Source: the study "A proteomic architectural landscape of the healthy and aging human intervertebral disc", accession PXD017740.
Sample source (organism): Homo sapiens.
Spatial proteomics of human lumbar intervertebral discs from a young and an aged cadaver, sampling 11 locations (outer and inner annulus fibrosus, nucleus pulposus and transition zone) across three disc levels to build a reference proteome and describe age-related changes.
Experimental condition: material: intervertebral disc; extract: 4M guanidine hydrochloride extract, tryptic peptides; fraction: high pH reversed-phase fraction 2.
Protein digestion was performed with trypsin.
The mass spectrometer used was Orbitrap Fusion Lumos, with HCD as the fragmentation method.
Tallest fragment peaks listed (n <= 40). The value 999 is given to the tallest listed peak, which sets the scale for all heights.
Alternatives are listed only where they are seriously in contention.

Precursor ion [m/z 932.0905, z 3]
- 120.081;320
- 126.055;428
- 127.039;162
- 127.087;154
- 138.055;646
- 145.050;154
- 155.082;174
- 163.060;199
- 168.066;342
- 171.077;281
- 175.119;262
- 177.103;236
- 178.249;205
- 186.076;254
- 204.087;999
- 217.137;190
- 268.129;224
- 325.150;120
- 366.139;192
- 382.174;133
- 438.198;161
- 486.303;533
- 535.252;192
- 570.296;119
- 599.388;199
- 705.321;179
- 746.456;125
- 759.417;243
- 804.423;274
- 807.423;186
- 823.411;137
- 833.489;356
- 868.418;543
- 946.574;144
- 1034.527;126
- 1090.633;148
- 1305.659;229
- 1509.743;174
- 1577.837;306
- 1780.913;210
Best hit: MIEN[+1216.4229]GSLSFLPTLR [probable]
Mods: an N-glycan of composition HexNAc2Hex5 on N4
Precursor mass error: -0.5 ppm
Share of listed intensity explained: 51%
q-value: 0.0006
Protein's organism: Homo sapiens
Measured neutral mass: 2793.250 Da
Annotation:
y1: 175.12
y4: 486.30
y5: 599.39
y6: 746.46
y7: 833.49
y8: 946.57
y10: 1090.63
a2: 217.14
ox HexNAc fragment: 138.06
ox HexNAc-2H2O: 168.07
ox HexNAc-H2O: 186.08
ox HexNAc: 204.09
ox HexHexNAc: 366.14
Y0: 1577.84
Y1: 1780.91
F immonium: 120.08